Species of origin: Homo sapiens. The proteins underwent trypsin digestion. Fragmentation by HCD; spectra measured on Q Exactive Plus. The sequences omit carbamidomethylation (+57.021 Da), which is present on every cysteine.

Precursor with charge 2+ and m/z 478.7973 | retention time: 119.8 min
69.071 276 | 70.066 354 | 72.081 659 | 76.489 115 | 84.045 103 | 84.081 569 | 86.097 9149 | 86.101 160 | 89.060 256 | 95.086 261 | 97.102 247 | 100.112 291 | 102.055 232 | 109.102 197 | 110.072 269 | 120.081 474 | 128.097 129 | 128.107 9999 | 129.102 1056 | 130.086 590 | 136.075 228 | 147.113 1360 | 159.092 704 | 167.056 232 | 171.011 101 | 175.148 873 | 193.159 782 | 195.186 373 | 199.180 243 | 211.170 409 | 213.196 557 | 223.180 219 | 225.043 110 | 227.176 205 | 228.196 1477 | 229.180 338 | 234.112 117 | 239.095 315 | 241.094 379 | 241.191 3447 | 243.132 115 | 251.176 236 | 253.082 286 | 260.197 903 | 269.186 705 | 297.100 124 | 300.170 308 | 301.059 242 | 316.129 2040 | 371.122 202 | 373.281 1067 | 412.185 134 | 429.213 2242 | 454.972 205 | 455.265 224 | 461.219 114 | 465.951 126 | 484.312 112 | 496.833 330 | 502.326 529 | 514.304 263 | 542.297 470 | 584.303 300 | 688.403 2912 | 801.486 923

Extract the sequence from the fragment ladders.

The uncharged mass of the precursor at m/z 478.7973 (2+) is 955.580 Da.

y ladder (C-terminus first), start = water + proton (19.018):
y1 147.113: +128.095 = K
y2 260.197: +113.084 = L/I
y3 373.281: +113.084 = L/I
y4 502.326: +129.045 = E
y5 688.403: +186.077 = W
y6 801.486: +113.083 = L/I
Subtracting the last y ion from MH+: 155.10 = L/I with the terminal +42.01

The b-ion series, read from the N-terminus, with a start of 1.007 (one proton):
b? 269.186: +268.179 = a gap (residues unknown)
b? 455.265: +186.079 = W
b? 584.303: +129.038 = E
End of the b ladder to MH+ - H2O: 354.27 = a gap (residues unknown)

Record: peptide (ac)-IIWELIK, matched; mass 955.574 Da, calculated. The steps do not tell L from I, so the letters chosen there are not shown by the ladders.

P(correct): 90%
What each peak is:
  147.113 y_1
  260.197 y_2
  373.281 y_3
  502.326 y_4
  688.403 y_5
  801.486 y_6
  269.186 b_2
  455.265 b_3
  584.303 b_4
  129.102 y_1-18
  130.086 y_1-17
  484.312 y_4-18
  251.176 b_2-18
  128.107 a_1
  241.191 a_2
  199.180 internal-LI-28
  227.176 internal-LI
  243.132 internal-EL
  300.170 internal-IW
  316.129 internal-WE
  429.213 internal-IWE
  542.297 internal-IWEL
  84.045 imm E-18
  84.081 imm K-17
  86.097 imm L/I
  102.055 imm E
  159.092 imm W